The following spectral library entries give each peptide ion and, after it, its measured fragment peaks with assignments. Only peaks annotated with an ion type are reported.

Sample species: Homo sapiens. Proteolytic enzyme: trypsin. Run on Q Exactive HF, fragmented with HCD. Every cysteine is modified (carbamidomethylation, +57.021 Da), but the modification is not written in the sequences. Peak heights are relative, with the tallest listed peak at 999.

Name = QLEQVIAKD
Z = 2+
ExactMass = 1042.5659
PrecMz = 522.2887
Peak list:
200.139 999 int(AK)
214.155 552 a2+
224.139 240 b2-H2O+
225.124 304 b2-NH3+
240.097 353 int(EQ-H2O)
242.150 233 b2+
258.109 371 int(EQ)
262.139 988 y2+
333.176 978 y3+
354.166 361 b3-NH3+
371.193 252 b3+
446.263 622 y4+
481.243 487 b4-H2O+
482.228 556 b4-NH3+
513.284 404 parent-H2O++
545.328 413 y5+
580.307 976 b5-H2O+
656.365 238 y6-NH3+
693.391 630 b6-H2O+
764.426 374 b7-H2O+
802.434 270 y7+
Probability: 0.99